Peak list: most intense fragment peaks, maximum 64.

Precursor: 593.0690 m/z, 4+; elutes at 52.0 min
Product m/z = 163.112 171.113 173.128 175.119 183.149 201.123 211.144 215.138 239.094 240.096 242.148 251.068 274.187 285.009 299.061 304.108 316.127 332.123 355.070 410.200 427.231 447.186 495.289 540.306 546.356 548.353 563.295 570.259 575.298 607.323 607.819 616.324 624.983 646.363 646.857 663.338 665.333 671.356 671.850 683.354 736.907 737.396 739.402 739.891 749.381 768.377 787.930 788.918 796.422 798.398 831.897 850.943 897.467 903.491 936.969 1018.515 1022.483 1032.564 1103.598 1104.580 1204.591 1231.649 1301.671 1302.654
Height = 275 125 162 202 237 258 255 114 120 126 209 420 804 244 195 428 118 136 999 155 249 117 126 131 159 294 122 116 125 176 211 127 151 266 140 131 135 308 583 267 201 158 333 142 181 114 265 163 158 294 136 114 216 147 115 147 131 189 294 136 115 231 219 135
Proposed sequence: LGAGQIEEVIQQAEDELSLAKK
Match confidence: 99%
Modified residues: none
Bond coverage: 11 of 21
Protein match: NADH dehydrogenase [ubiquinone] 1 alpha subcomplex subunit 5 (PMEA_00005564, A0AAU9WHB3)
Matched peaks:
546.36 → y5
1032.56 → y9
1103.60 → y10
1231.65 → y11
616.32 → y11^2
736.91 → y13^2
850.94 → y15^2
171.11 → b2
242.15 → b3
427.23 → b5
540.31 → b6
798.40 → b8
897.47 → b9
607.32 → y11-H2O^2
607.82 → y11-NH3^2
671.36 → y12-H2O^2
671.85 → y12-NH3^2
410.20 → b5-NH3

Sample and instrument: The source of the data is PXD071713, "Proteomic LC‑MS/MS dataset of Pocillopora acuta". The origin of the sample is Pocillopora acuta. The sample: material: whole larvae (pool of 10); time: stage 4 settler. The protease used was trypsin. Fragment spectra were generated by HCD and measured on Q Exactive HF.